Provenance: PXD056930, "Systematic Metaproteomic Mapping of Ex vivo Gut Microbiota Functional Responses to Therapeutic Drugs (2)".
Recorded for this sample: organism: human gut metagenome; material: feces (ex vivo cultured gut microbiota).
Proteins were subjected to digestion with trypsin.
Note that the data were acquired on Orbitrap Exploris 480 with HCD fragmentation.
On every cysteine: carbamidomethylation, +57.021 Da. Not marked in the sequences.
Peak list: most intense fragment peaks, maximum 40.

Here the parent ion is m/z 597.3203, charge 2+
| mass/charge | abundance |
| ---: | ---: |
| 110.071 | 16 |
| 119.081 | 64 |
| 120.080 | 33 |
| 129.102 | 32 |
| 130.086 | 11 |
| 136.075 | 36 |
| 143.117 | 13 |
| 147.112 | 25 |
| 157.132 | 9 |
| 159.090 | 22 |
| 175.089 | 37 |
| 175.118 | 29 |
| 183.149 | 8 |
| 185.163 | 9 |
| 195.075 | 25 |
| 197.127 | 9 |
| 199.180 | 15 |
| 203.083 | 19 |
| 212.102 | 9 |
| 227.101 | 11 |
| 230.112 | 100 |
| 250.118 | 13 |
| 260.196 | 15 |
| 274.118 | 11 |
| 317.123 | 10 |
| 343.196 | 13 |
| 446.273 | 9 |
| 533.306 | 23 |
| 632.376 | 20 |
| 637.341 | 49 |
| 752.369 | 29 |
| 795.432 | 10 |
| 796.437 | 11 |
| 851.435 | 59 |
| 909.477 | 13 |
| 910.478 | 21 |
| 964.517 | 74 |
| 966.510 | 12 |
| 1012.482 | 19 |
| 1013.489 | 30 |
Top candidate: TQIVDWLYR [0.99]
Monoisotopic mass: 1192.6241 Da
Error: +1.7 ppm
Share of listed intensity explained: 43%
Observed mass: 1192.626 Da
Order not shown by the fragments: T1-Q2, W6-Y8
Annotated peaks:
ion	m/z
b2	230.112
y7	964.517
y6	851.435
y4	637.341
imm. Y	136.075
y1	175.118
y5	752.369
imm. W	159.090
b3	343.196
b2-H2O	212.102